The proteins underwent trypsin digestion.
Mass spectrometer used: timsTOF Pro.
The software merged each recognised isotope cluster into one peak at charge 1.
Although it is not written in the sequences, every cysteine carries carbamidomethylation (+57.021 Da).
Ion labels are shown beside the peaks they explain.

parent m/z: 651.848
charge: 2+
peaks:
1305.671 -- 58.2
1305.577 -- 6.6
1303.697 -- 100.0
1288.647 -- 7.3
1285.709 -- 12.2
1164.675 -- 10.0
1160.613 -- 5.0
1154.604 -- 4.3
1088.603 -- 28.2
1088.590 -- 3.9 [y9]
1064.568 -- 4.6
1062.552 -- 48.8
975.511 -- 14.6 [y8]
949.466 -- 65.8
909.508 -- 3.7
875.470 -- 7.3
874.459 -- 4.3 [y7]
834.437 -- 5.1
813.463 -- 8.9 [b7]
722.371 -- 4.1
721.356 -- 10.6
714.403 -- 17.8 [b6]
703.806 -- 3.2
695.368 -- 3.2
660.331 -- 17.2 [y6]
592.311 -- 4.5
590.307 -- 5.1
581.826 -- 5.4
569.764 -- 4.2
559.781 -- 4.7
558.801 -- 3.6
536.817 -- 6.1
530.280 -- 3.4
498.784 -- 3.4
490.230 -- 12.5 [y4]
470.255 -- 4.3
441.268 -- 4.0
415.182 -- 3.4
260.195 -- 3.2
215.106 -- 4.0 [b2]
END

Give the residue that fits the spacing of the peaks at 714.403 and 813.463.
The gap amounts to 99.060; the matching residue is valine (V) at residue mass 99.068.

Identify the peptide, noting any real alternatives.
DVITK(hib)AVGEER
Probability: 90%

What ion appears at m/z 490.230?
The m/z 490.230 peak is y4, meaning the last 4 residues (GEER), charge 1+.

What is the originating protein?
Coiled-coil domain-containing protein 91 (Ccdc91, Q9D8L5), residues 317 to 327.

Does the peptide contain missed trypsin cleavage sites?
None.